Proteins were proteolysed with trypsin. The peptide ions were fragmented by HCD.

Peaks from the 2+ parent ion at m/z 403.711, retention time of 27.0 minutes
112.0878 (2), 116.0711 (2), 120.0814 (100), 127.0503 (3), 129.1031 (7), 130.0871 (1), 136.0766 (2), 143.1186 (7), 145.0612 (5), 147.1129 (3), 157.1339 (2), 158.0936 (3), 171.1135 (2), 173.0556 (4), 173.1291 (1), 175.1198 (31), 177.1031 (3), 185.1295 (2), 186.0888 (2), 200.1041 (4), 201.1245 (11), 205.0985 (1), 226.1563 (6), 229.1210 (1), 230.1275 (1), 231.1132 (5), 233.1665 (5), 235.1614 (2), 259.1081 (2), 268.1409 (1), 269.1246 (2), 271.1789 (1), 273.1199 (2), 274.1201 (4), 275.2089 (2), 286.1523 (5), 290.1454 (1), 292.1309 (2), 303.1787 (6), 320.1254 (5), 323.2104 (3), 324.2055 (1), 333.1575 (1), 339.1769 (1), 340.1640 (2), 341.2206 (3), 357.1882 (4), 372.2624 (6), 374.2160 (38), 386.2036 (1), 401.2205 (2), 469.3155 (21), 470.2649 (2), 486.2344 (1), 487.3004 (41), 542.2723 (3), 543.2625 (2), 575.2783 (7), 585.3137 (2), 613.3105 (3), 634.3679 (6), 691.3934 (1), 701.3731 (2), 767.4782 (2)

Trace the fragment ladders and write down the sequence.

The precursor is at m/z 403.711, its charge is 2+, and its neutral mass is 805.407 Da.

We read the y series from the C-terminus, starting from water plus a proton (19.018):
y1 175.1198: +156.1020 = R
y2 303.1787: +128.0589 = Q
y3 374.2160: +71.0373 = A
y4 487.3004: +113.0844 = L/I
y5 634.3679: +147.0675 = F
y6 691.3934: +57.0255 = G
MH+ minus the last y ion: 115.02 = D

Beginning at a proton (1.007), read the b ions from the N-terminus:
b2 173.0556: +172.0483 = a mass that would fit D + G
b3 320.1254: +147.0698 = F

Result: DGFLAQR, 805.408 Da (calculated). The mass differences alone cannot distinguish L from I.

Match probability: 99%
Assignments:
175.1198  y1
303.1787  y2
374.2160  y3
487.3004  y4
634.3679  y5
691.3934  y6
173.0556  b2
320.1254  b3
158.0936  y1-17
286.1523  y2-17
357.1882  y3-17
486.2344  b5-18
145.0612  a2
292.1309  a3
157.1339  LA-28 internal
177.1031  GF-28 internal
185.1295  LA internal
200.1041  AQ internal
205.0985  GF internal
112.0878  imm(R-17)
120.0814  imm(F)